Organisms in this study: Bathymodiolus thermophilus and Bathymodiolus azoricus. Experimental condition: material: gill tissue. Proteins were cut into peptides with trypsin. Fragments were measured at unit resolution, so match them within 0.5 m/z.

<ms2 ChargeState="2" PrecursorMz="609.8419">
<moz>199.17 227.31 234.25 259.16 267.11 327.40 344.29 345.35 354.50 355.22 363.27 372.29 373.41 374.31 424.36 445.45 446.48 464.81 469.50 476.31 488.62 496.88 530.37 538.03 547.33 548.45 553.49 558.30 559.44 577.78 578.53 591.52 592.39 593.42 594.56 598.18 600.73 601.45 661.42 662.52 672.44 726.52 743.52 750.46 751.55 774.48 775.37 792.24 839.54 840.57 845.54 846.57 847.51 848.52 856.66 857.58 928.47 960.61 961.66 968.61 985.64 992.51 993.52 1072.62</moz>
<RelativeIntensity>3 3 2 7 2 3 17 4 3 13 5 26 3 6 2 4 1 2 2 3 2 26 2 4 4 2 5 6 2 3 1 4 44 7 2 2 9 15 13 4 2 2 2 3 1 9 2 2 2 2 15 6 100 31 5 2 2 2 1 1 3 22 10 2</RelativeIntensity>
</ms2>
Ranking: {"LIM[Oxidation]ALNALESK": 0.99}
Mods: oxidation on M3 | Chemical formula: C53H95N13O17S | Precursor error: +0.2 ppm | Matched intensity: 37% | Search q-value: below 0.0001 | Order not shown by the fragments: none
Peak labels: a2 199.17; b2 227.31; y2 234.25; y3 363.27; b3 374.31; b4 445.45; b4 isotope 446.48; y4 476.31; y9^2+ 496.88; y5 547.33; y5 isotope 548.45; y10^2+ 553.49; b5 558.30; b5 isotope 559.44; p-H2O^2+ 600.73; y6 661.42; y6 isotope 662.52; b6 672.44; b7 743.52; y7 774.48; y7 isotope 775.37; b8-NH3 839.54; b8-NH3 isotope 840.57; y8 845.54; y8 isotope 846.57; b8 856.66; b8 isotope 857.58; b9 985.64; y9 992.51; y9 isotope 993.52; b10 1072.62